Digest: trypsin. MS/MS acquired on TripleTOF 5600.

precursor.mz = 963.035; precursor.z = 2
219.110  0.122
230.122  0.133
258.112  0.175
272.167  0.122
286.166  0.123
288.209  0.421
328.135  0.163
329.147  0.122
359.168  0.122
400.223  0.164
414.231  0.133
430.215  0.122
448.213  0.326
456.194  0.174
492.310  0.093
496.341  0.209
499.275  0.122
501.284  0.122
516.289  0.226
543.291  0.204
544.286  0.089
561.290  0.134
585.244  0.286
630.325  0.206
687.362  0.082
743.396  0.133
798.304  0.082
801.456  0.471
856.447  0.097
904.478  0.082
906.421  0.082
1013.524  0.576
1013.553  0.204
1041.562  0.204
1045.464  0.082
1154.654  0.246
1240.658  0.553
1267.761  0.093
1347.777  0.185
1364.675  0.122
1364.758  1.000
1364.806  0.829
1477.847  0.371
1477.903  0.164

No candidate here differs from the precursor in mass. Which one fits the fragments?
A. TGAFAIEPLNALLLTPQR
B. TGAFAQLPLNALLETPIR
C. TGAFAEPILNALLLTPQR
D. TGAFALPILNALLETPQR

TGAFALPILNALLETPQR, labeled D. Counting the matched b and y ions gives 5 for A, 3 for B, 4 for C and 10 for D.

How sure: 99%
Peak labels: y3 at 400.223, y4 at 501.284, y5 at 630.325, y6 at 743.396, y9 at 1041.562, y10 at 1154.654, y11 at 1267.761, y12 at 1364.806, y13 at 1477.847, b5 at 448.213, y12-NH3 at 1347.777, b4-H2O at 359.168, b5-H2O at 430.215, b6-H2O at 543.291